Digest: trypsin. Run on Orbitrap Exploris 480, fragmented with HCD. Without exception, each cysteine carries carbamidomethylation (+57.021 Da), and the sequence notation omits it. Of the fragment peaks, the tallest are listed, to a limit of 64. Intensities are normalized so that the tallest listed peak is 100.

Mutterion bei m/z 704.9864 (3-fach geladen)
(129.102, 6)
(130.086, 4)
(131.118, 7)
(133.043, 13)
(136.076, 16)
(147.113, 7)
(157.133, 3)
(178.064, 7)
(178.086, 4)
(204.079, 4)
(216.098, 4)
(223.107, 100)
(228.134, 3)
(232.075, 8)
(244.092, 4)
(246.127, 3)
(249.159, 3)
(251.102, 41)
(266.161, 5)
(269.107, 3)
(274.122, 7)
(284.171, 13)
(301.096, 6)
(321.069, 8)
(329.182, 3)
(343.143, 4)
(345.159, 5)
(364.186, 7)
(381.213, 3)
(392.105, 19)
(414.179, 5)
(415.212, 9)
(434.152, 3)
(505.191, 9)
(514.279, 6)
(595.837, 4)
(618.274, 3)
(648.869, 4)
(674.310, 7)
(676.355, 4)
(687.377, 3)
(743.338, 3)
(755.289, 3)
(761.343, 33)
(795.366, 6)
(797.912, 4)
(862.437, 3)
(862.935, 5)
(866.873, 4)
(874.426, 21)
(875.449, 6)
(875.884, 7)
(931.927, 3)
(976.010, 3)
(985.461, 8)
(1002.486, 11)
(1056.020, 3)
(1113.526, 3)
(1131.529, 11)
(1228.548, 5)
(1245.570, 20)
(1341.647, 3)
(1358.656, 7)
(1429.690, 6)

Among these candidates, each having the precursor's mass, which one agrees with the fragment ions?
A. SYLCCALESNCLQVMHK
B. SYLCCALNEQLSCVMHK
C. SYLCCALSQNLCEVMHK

Answer: B

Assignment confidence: 0.90
Peak labels: y1 (147.113); y2 (284.171); y3 (415.212); y4 (514.279); y5 (674.310); y6 (761.343); y7 (874.426); y8 (1002.486); y9 (1131.529); y10 (1245.570); y11 (1358.656); y12 (1429.690); y13++ (795.366); y15++ (931.927); b2 (251.102); b3 (364.186); b6 (755.289); y1-H2O (129.102); y1-NH3 (130.086); y2-H2O (266.161); y6-H2O (743.338); y8-NH3 (985.461); y9-H2O (1113.526); y10-NH3 (1228.548); y14-NH3++ (866.873); a2 (223.107); int CA-CO (204.079); int NE-CO (216.098); int LN (228.134); int CA (232.075); int NE (244.092); int LC-CO (246.127); int MH (269.107); int LC (274.122); int CC (321.069); int QLS (329.182); int CAL (345.159); int CCA (392.105); int LCC (434.152); int LCCA (505.191); imm C(cam) (133.043); imm Y (136.076)